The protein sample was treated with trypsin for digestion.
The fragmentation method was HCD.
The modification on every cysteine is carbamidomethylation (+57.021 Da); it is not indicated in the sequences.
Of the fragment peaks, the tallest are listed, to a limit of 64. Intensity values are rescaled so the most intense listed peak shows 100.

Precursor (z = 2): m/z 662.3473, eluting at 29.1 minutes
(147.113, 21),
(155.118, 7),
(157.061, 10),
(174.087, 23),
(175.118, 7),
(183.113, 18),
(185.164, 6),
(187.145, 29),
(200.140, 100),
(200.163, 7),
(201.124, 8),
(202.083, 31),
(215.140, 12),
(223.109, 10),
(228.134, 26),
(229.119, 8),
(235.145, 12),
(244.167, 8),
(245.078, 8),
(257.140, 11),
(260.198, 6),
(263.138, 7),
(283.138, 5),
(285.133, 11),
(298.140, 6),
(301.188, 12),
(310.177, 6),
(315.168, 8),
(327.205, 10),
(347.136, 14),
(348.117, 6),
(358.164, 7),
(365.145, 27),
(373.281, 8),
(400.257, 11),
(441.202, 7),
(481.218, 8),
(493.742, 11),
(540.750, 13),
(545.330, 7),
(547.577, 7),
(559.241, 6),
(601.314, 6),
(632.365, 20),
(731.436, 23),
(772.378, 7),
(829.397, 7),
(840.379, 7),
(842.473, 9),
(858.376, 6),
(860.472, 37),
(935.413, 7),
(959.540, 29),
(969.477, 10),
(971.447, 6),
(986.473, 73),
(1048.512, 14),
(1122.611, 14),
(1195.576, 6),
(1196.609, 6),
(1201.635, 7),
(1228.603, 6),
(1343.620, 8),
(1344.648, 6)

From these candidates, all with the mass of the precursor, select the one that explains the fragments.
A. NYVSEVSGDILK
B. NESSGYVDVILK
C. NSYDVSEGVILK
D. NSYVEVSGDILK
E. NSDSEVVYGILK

D. Matched b and y fragment ions: 7 for A, 3 for B, 7 for C, 11 for D and 5 for E.

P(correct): 0.99
Peaks accounted for:
860.472  y8
202.083  b2
959.540  y9
365.145  b3
174.087  a2
731.436  y7
147.113  y1
632.365  y6
1122.611  y10
347.136  b3-H2O
842.473  y8-H2O
373.281  y3
545.330  y5
260.198  y2
348.117  b3-NH3